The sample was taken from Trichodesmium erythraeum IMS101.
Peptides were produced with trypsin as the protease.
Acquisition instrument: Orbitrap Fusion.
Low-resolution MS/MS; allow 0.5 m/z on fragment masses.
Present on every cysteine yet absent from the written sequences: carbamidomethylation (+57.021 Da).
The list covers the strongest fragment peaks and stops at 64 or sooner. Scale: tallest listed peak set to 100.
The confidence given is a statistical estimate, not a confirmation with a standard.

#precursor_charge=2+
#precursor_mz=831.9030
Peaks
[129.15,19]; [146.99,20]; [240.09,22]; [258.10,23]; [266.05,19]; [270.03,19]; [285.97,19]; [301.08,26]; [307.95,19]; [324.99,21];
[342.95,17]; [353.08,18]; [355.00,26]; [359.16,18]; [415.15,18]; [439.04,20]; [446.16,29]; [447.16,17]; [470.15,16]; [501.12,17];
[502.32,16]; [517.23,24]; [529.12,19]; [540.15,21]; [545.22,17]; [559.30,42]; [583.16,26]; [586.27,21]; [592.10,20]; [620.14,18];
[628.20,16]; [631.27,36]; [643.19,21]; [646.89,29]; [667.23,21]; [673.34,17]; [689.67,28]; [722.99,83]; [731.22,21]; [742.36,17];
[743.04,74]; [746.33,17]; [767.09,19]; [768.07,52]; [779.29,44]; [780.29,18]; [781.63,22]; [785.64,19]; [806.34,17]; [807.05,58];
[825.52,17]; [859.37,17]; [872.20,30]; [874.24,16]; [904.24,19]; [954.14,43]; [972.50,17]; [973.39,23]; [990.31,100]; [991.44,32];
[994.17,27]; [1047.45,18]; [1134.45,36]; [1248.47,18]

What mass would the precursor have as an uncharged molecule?
It comes to 1661.791 Da, via (m/z − 1.00728) × 2.

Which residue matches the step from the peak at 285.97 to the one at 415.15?
Difference 129.18, in line with glutamate (E) (residue mass 129.04).

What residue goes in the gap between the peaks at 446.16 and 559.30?
A residue mass of 113.08, that of leucine or isoleucine (L/I), matches the observed gap of 113.14.

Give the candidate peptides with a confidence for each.
DGIENGSPNGYLGLEK
Reliability: 99%

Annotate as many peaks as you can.
y(1) (146.99); y(4) (446.16); y(5) (559.30); y(7) (779.29); y(9) (990.31); y(11) (1134.45); y(12) (1248.47); b(3) (285.97); b(4) (415.15); b(5) (529.12); b(6) (586.27); y(9)-NH3 (973.39); a(5) (501.12); a(3) or y(2)-H2O (258.10); y(7) isotope (780.29); y(9) isotope (991.44)